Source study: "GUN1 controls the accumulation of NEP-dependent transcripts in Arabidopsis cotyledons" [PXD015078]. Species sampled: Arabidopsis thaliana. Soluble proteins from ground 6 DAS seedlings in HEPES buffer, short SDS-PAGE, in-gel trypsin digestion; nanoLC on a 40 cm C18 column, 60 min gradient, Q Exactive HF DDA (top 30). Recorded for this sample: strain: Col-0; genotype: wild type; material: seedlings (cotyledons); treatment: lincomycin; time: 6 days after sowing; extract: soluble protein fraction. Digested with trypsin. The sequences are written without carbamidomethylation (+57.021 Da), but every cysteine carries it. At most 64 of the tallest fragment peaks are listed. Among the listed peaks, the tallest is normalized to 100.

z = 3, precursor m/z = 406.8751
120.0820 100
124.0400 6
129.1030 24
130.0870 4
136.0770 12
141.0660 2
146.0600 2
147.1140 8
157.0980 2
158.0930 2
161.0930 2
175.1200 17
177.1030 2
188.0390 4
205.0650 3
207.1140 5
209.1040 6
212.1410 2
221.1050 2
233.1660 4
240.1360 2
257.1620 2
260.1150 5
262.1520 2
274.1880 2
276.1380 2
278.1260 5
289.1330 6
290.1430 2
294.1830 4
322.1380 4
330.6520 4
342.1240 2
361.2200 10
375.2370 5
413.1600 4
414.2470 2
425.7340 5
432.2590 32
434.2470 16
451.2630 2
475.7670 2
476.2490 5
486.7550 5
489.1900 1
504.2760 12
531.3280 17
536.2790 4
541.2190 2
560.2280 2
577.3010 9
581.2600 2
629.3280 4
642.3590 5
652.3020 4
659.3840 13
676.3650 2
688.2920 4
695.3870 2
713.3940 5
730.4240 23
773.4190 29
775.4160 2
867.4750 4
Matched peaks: 120.0820 imm. F, 432.2590 y4, 129.1030 VG-CO internal, 730.4240 y7, 175.1200 y1, 531.3280 y5, 434.2470 y8++, 659.3840 y6, 504.2760 y10-CH4SO++, 209.1040 HA internal, 642.3590 y6-NH3, 713.3940 y7-NH3, 375.2370 y3, 425.7340 y8-NH3++, 536.2790 y10++, 413.1600 GM[Oxidation]HA internal, 867.4750 y8, 688.2920 b6, 205.0650 GM[Oxidation] internal, 257.1620 y2-NH3, 158.0930 y1-NH3, 342.1240 GM[Oxidation]H internal, 414.2470 y4-H2O, 274.1880 y2, 177.1030 a2, 157.0980 VG internal, 560.2280 b5, 489.1900 b4
Call: FGM[Oxidation]HAQVGTVR
Posterior probability: 0.99
Calculated mass: 1217.5975 Da